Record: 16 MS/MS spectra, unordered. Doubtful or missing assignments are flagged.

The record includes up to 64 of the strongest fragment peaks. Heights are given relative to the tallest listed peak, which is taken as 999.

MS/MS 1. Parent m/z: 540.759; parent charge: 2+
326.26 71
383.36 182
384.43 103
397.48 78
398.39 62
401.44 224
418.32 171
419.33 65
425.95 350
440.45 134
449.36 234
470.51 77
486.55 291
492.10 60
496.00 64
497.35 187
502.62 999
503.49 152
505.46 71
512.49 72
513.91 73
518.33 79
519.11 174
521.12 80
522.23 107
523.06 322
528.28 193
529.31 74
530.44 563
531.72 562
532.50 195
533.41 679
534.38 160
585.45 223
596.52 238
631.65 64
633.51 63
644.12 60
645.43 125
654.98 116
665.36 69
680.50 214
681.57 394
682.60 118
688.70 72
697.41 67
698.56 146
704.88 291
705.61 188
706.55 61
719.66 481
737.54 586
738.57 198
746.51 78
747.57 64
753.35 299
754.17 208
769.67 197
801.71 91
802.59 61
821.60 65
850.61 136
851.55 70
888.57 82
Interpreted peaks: y3 +GWR at 418.32, y4 +D at 533.41, y5 +F at 680.50, y6 +G at 737.54, y7 +I at 850.61, y7²⁺ at 425.95, b4 at 401.44, b3-H2O at 326.26, b4-H2O at 383.36, b5-H2O at 530.44, b6-H2O at 645.43, b8-H2O at 888.57, prec-H2O²⁺ at 531.72, y3 isotope at 419.33, y4 isotope at 534.38, y6 isotope at 738.57, y7 isotope at 851.55
Possible identities:
1. ETIGFDGWR 99%
PTMs: none
Molecular formula: C49H69N13O15
Calculated monoisotopic mass: 1079.5036 Da
Matched intensity: 37%
Residues the ladder does not order: E1-T2, G7-R9

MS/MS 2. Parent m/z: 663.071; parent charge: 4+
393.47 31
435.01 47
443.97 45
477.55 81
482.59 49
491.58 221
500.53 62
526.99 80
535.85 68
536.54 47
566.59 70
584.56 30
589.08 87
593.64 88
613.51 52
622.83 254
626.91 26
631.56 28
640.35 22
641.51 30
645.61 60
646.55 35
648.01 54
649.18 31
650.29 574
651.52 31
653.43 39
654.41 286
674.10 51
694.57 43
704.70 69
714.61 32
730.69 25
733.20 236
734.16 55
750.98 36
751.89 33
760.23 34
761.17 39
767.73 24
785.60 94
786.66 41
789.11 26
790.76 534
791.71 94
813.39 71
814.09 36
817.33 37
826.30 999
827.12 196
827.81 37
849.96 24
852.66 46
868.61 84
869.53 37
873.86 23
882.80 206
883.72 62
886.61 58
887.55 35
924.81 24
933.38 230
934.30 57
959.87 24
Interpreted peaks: y12²⁺ at 733.20, y13²⁺ +D at 790.76, y14²⁺ +A at 826.30, y15²⁺ +I at 882.80, y16²⁺ +T at 933.38, b8 at 785.60, b12²⁺ at 593.64, b8 isotope at 786.66
Possible identities:
1. GHGVFDTATIADGYLYELDAHLDR 90%
PTMs: none
Molecular formula: C118H173N31O39
Calculated monoisotopic mass: 2648.2507 Da
Matched intensity: 39%
Residues the ladder does not order: G1-A8, G13-R24

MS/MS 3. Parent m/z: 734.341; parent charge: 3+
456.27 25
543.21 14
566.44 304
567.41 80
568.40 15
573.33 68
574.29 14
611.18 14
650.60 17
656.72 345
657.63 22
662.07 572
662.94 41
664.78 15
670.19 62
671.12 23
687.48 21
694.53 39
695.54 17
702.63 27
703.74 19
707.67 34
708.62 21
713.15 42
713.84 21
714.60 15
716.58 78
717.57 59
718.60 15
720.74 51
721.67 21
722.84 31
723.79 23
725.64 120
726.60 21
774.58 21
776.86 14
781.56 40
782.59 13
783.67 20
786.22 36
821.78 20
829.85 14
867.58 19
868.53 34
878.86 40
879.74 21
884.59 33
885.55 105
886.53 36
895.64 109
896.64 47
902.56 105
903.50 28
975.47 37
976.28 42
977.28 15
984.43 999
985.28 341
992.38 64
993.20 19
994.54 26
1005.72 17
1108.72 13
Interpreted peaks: b17²⁺ at 878.86, y19³⁺ or b13-H2O²⁺ at 662.07
Possible identities:
1. SMPNNAM(+15.99)TPHVSGSTLDAQAR 75%
2. SM(+15.99)PNNAMTPHVSGSTLDAQAR 20%

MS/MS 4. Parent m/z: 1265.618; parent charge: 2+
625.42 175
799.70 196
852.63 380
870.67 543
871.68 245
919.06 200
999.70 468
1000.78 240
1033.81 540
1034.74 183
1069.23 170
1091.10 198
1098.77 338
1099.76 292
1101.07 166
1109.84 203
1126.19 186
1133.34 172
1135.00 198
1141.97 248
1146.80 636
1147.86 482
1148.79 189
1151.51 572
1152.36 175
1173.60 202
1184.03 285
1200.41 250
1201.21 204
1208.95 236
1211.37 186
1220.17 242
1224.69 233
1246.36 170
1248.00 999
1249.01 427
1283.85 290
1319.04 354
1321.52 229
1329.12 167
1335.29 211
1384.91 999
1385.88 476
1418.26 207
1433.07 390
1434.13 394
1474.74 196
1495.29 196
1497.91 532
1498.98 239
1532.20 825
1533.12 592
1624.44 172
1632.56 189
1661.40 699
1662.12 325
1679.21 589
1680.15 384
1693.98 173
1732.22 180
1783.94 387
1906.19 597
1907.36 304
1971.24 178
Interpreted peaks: y6 at 625.42, y8 +NI at 852.63, y9 +F at 999.70, y10 +V at 1098.77, y12 +GQ at 1283.85, y13 +T at 1384.91, y14 +I at 1497.91, y16 +AY at 1732.22, y19 +PAA at 1971.24, b8 at 799.70, b9 +A at 870.67, b10 +Y at 1033.81, b11 +I at 1146.80, b12 +T at 1248.00, b14 +GQ at 1433.07, b15 +V at 1532.20, b16 +F at 1679.21, b18 +NI at 1906.19, b9 isotope at 871.68, y9 isotope at 1000.78, b10 isotope at 1034.74, y10 isotope at 1099.76, b11 isotope at 1147.86, b12 isotope at 1249.01, y13 isotope at 1385.88, b14 isotope at 1434.13, y14 isotope at 1498.98, b15 isotope at 1533.12, b16 isotope at 1680.15, b18 isotope at 1907.36
Possible identities:
1. FLALDPAAAYITGQVFNIDGGM(+15.99)VM 45%
2. FLALDPAAAYITGQVFNIDGGMVM(+15.99) 40%

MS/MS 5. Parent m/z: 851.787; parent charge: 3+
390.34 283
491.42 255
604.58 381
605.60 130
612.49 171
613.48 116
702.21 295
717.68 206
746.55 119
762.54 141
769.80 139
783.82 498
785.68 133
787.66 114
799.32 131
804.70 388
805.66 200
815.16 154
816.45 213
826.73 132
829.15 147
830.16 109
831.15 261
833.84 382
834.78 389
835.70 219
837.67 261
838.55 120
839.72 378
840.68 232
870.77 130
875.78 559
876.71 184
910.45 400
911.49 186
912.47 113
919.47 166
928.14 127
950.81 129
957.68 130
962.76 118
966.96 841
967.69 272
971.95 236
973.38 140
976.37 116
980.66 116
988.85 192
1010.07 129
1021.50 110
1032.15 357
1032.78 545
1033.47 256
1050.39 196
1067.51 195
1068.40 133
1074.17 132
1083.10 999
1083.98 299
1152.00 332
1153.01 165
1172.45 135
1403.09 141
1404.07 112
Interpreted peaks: y3 +NEK at 390.34, y4 +T at 491.42, y5 +I at 604.58, y6 +I at 717.68, y7 +S at 804.70, y9 +LA at 988.85, y10 +Y at 1152.00, y17²⁺ at 928.14, y18²⁺ +S at 971.95, y19²⁺ +V at 1021.50, b7 at 612.49, b15 at 1403.09, b15²⁺ at 702.21, b16²⁺ +Y at 783.82, b21²⁺ at 1032.15, y7-NH3 at 787.66, b17-H2O²⁺ at 831.15, b19-H2O²⁺ at 910.45, b20-H2O²⁺ at 966.96, y8 or b18²⁺ at 875.78, b19²⁺ or y17-H2O²⁺ at 919.47, y5 isotope at 605.60, y7 isotope at 805.66, y10 isotope at 1153.01, b15 isotope at 1404.07
Possible identities:
1. IVTAAGVSSGIDM(+15.99)AIYLASIITNEK 99%
PTMs: oxidation on M13
Molecular formula: C112H189N27O38S
Calculated monoisotopic mass: 2552.3408 Da
Matched intensity: 46%
Residues the ladder does not order: I1-G6, S9-I15, L17-A18, N23-K25

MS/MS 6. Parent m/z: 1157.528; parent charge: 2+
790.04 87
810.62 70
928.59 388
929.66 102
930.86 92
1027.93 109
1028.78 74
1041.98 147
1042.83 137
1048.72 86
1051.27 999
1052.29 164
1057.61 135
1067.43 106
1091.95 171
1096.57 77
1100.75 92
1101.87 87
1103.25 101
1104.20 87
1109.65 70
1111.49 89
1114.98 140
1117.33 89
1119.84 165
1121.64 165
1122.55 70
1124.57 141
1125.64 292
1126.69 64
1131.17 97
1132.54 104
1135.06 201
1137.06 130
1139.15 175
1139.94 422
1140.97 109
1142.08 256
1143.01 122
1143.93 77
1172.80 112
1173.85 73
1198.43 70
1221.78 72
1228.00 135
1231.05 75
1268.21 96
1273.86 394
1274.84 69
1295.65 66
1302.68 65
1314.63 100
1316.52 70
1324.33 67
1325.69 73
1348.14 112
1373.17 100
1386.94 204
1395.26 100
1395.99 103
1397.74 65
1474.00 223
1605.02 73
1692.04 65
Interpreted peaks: y8 at 928.59, y9 +E at 1057.61, y10 +D at 1172.80, y11 +T at 1273.86, y13 +TV at 1474.00, y14 +M at 1605.02, y15 +S at 1692.04, y19²⁺ at 1051.27, y20²⁺ +V at 1100.75, b10 at 1041.98, b13 +TDE at 1386.94, y8 isotope at 929.66, y10 isotope at 1173.85, y11 isotope at 1274.84
Possible identities:
1. NVPLQASMTVTDEPGYYEDGK 90%
PTMs: none
Molecular formula: C100H152N24O37S
Calculated monoisotopic mass: 2313.0471 Da
Matched intensity: 35%
Residues the ladder does not order: P3-A6, T9-V10, P14-K21

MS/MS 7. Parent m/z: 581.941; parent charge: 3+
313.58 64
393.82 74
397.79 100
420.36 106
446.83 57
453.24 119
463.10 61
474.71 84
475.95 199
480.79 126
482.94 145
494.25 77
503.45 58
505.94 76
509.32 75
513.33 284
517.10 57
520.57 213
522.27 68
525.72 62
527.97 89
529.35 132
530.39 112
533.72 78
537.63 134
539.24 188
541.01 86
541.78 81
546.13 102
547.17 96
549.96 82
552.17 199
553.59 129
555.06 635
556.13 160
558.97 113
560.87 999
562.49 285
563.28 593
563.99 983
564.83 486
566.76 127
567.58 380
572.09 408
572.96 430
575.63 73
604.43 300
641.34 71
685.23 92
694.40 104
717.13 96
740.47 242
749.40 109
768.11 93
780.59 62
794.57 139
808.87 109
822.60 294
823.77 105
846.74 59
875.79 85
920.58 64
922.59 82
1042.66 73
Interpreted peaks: y8²⁺ at 397.79, y9 +Q at 922.59, y14²⁺ at 780.59, b6 at 685.23, b8²⁺ or b13³⁺ at 475.95
Possible identities:
1. AIDRNDHQEAM(+15.99)AGATK 90%
PTMs: oxidation on M11
Molecular formula: C69H114N24O27S
Calculated monoisotopic mass: 1742.8006 Da
Matched intensity: 5%
Residues the ladder does not order: A1-I2, D3-D6, E9-K16

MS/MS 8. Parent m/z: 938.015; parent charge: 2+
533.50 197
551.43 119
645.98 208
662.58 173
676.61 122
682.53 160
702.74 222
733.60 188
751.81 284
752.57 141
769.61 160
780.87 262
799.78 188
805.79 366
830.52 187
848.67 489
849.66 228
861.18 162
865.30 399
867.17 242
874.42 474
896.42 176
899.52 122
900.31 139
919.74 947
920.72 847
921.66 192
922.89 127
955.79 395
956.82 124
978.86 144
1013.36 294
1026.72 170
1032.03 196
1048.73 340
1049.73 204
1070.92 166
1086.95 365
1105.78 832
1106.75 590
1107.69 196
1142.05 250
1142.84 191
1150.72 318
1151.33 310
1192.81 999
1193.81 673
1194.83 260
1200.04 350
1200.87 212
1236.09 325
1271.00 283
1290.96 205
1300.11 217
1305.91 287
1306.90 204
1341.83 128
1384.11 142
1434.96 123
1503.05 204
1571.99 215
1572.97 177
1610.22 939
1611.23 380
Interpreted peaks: y9 at 955.79, y10 +D at 1070.92, y11 +E at 1200.04, y12 +A at 1271.00, y13 +L at 1384.11, y15 +PE at 1610.22, y16²⁺ +H at 874.42, b7 at 676.61, b11 at 1048.73, b13 +LE at 1290.96, b14²⁺ +I at 702.74, b15 +V at 1503.05, b8 or y15²⁺ at 805.79, b17²⁺ or y16-H2O²⁺ at 865.30, y9 isotope at 956.82, b11 isotope at 1049.73, y11 isotope at 1200.87, y15 isotope at 1611.23
Possible identities:
1. GAHPELAEDGALEIVIIK 99%
PTMs: none
Molecular formula: C84H139N21O27
Calculated monoisotopic mass: 1874.0149 Da
Matched intensity: 29%
Residues the ladder does not order: G1-A2, P4-E5, G10-A11, L12-E13, I16-K18

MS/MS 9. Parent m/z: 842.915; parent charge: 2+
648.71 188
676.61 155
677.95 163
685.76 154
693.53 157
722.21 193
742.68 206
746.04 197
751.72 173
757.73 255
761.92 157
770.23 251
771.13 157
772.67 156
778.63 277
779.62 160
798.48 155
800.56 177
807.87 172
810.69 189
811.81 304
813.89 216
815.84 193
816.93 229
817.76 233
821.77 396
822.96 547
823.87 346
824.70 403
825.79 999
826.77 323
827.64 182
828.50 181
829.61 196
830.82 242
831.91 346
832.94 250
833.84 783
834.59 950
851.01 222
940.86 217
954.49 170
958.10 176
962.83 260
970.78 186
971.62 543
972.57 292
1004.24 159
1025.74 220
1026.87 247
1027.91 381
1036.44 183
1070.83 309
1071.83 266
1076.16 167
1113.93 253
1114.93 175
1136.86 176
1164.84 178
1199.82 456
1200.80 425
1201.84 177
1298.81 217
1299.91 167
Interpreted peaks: y7 at 834.59, y8 +H at 971.62, y9 +V at 1070.83, y10 +E at 1199.82, y11 +V at 1298.81, prec-H2O²⁺ at 833.84, y8 isotope at 972.57, y9 isotope at 1071.83, y10 isotope at 1200.80, y11 isotope at 1299.91
Possible identities:
1. MAALVEVHNAVEMDR 90%
PTMs: none
Molecular formula: C70H117N21O23S2
Calculated monoisotopic mass: 1683.8073 Da
Matched intensity: 26%
Residues the ladder does not order: M1-L4, N9-R15

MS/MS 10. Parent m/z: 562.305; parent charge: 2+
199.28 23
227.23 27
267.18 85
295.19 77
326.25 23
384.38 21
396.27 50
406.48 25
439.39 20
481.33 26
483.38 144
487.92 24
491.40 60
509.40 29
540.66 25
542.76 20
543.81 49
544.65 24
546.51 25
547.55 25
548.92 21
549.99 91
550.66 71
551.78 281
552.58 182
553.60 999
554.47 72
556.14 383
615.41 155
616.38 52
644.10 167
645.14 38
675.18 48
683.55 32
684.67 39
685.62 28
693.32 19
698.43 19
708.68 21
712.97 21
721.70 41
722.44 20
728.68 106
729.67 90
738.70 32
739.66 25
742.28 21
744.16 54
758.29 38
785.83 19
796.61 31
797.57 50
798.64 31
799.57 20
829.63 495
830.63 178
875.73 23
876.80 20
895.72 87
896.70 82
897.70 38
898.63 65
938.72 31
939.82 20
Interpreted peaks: y5 at 615.41, y6 +L at 728.68, y7 +T at 829.63, b2 +FF at 295.19, b3 +T at 396.27, b4 +L at 509.40, b4-H2O at 491.40, a2 at 267.18, a4 at 481.33, prec-H2O²⁺ at 553.60, y5 isotope at 616.38, y7 isotope at 830.63
Possible identities:
1. FFTLPLEEK 85%
PTMs: none
Molecular formula: C55H82N10O15
Calculated monoisotopic mass: 1122.5961 Da
Matched intensity: 45%
Residues the ladder does not order: P5-K9

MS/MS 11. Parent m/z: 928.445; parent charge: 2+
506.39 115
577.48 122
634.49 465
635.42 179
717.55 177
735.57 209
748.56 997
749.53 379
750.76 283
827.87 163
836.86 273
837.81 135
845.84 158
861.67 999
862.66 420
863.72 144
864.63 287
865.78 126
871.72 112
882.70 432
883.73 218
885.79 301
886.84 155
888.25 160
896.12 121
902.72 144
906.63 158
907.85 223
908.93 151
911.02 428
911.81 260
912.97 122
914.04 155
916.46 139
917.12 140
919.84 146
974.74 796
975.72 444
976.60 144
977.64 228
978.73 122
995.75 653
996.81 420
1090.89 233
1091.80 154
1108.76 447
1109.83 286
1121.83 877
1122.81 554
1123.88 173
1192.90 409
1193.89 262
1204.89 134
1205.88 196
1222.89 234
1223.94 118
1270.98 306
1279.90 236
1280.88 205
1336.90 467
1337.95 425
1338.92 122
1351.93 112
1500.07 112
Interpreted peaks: y4 at 506.39, y6 +GA at 634.49, y7 +N at 748.56, y8 +L at 861.67, y9 +L at 974.74, y10 +F at 1121.83, y11 +A at 1192.90, y13 +GS at 1336.90, y14 +Y at 1500.07, y16²⁺ +GD at 836.86, b8 at 735.57, b9 +F at 882.70, b10 +L at 995.75, b11 +L at 1108.76, b12 +N at 1222.89, b8-H2O at 717.55, b9-H2O at 864.63, b10-H2O at 977.64, b12-H2O at 1204.89, b12-NH3 at 1205.88, y5 or b6 at 577.48, y12 or b13 at 1279.90, prec-H2O²⁺ at 919.84, y6 isotope at 635.42, y7 isotope at 749.53, y8 isotope at 862.66, b9-H2O isotope at 865.78, b9 isotope at 883.73, y9 isotope at 975.72, b10-H2O isotope at 978.73, b10 isotope at 996.81, b11 isotope at 1109.83, y10 isotope at 1122.81, y11 isotope at 1193.89, b12 isotope at 1223.94, y13 isotope at 1337.95
Possible identities:
1. AIGDYGSAFLLNGADESR 99%
PTMs: none
Molecular formula: C80H122N22O29
Calculated monoisotopic mass: 1854.8748 Da
Matched intensity: 72%
Residues the ladder does not order: A1-I2, G3-D4, G6-S7, G13-A14, D15-R18

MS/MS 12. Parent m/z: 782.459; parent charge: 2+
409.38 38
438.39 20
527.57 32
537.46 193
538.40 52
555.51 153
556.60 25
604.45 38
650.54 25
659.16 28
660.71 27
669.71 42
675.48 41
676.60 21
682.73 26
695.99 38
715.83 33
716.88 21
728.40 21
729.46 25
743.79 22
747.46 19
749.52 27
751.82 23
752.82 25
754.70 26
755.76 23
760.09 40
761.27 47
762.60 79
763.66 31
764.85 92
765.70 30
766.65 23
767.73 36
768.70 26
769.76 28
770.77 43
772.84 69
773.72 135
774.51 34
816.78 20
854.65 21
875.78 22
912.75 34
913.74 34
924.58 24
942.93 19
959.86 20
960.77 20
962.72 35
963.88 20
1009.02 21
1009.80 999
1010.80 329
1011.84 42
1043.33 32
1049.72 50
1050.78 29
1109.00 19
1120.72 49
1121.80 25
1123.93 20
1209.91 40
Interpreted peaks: y8 at 912.75, y9 +P at 1009.80, y11 +TV at 1209.91, b5 at 555.51, b4-H2O at 438.39, b5-H2O at 537.46, b7-H2O at 762.60, a5 at 527.57, prec-H2O²⁺ at 773.72, y9 isotope at 1010.80
Possible identities:
1. LLQTVPQPILEQGK 90%
PTMs: none
Molecular formula: C71H122N18O21
Calculated monoisotopic mass: 1562.9032 Da
Matched intensity: 54%
Residues the ladder does not order: L1-Q3, T4-V5, Q7-K14

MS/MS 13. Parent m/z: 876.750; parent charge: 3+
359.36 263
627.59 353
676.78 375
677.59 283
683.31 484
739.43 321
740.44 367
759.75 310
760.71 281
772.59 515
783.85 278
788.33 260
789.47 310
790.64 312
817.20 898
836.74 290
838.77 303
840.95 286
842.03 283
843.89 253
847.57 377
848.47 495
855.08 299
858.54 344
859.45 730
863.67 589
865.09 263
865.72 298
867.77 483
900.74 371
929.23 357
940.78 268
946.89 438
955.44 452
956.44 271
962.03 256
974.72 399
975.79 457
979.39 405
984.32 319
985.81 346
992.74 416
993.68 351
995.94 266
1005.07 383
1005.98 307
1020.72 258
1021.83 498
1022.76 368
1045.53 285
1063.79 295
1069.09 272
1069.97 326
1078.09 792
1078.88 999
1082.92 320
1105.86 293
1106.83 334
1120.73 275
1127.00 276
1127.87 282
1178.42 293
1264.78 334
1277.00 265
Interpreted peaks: y3 +PSR at 359.36, y7 at 772.59, y8 +A at 843.89, y9 +G at 900.74, y11 +GY at 1120.73, y13²⁺ +PF at 683.31, b8 at 863.67, b12 at 1264.78, b16²⁺ at 865.09, b18²⁺ +GA at 929.23, b20²⁺ +GQ at 1021.83, b21²⁺ +I at 1078.09, b22-H2O²⁺ at 1127.00, y15²⁺ or b15²⁺ at 783.85, y10 or b10 at 1063.79
Possible identities:
1. EGILDYDGSLSNPFGYGAGQIDPSR 90%
PTMs: none
Molecular formula: C115H170N30O41
Calculated monoisotopic mass: 2627.2140 Da
Matched intensity: 25%
Residues the ladder does not order: E1-G8, S9-N12, P13-F14, G15-Y16, G19-Q20, P23-R25

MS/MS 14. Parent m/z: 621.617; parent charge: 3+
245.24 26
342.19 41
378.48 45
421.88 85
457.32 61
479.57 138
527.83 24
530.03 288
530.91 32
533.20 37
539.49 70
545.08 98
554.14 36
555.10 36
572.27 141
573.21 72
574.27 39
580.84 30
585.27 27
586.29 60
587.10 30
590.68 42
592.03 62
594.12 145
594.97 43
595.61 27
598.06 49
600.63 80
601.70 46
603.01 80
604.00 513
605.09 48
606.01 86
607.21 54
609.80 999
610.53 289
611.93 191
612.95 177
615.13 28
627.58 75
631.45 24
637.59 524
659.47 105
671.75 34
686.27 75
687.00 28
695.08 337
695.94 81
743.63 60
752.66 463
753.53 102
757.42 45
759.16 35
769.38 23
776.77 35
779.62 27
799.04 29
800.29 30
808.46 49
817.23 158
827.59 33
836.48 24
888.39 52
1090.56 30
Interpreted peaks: y7²⁺ at 421.88, y8²⁺ +D at 479.57, y9²⁺ +T at 530.03, y10²⁺ +Q at 594.12, y11²⁺ +S at 637.59, y12²⁺ +D at 695.08, y13²⁺ +D at 752.66, y14²⁺ +E at 817.23, y14³⁺ at 545.08, b3-H2O at 342.19, b5-H2O at 572.27, b11-H2O²⁺ at 609.80
Possible identities:
1. ETEDDSQTDSKPNQLR 99%
PTMs: none
Molecular formula: C73H119N23O34
Calculated monoisotopic mass: 1861.8290 Da
Matched intensity: 50%
Residues the ladder does not order: E1-T2, S10-R16

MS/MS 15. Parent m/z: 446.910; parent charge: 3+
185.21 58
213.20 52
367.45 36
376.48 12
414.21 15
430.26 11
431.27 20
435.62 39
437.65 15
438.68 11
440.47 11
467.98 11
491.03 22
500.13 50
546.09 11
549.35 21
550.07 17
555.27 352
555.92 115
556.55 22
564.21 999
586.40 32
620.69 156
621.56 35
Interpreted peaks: y7²⁺ at 435.62, y8²⁺ +E at 500.13, y9²⁺ +Q at 564.21, y10²⁺ +I at 620.69, b2 +VI at 213.20, a2 at 185.21, y9-H2O²⁺ or y9-NH3²⁺ at 555.27
Possible identities:
1. VIQETHQAWVK 90%
PTMs: none
Molecular formula: C61H95N17O17
Calculated monoisotopic mass: 1337.7092 Da
Matched intensity: 80%
Residues the ladder does not order: T5-K11

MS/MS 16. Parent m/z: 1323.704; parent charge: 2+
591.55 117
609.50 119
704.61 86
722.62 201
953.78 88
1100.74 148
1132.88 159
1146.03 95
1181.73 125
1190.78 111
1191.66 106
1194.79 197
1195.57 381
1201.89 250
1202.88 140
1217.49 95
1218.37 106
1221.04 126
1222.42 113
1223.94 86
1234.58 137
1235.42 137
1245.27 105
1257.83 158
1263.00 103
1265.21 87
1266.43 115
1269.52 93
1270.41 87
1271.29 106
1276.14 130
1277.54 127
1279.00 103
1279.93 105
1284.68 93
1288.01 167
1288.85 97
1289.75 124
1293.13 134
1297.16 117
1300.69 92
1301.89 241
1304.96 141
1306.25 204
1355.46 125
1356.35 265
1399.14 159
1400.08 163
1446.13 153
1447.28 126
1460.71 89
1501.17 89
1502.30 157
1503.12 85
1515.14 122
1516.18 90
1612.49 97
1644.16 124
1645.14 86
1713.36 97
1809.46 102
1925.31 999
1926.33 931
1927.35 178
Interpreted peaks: y8 at 953.78, y9 +F at 1100.74, y13 at 1515.14, y14 +E at 1644.16, y17 +PAL at 1925.31, b7 at 722.62, b11 at 1132.88, b14 +SII at 1446.13, b7-H2O at 704.61, a13 at 1304.96, b6-H2O or y5-H2O at 591.55, y5 or b6 at 609.50, y10 or b12-H2O at 1201.89, b14 isotope at 1447.28, y13 isotope at 1516.18, y14 isotope at 1645.14, y17 isotope at 1926.33
Possible identities:
1. ALTHSVLPALESIITFDQTFDSLK 90%
PTMs: none
Molecular formula: C121H192N28O38
Calculated monoisotopic mass: 2645.3952 Da
Matched intensity: 39%
Residues the ladder does not order: A1-L7, P8-L10, S12-I14, D17-K24

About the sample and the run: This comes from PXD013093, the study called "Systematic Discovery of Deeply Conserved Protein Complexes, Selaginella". Species sampled: Selaginella moellendorffii. The proteins were cleaved with trypsin. Analysis was carried out on Orbitrap Fusion Lumos. Expect fragment mass errors of up to 0.5 m/z.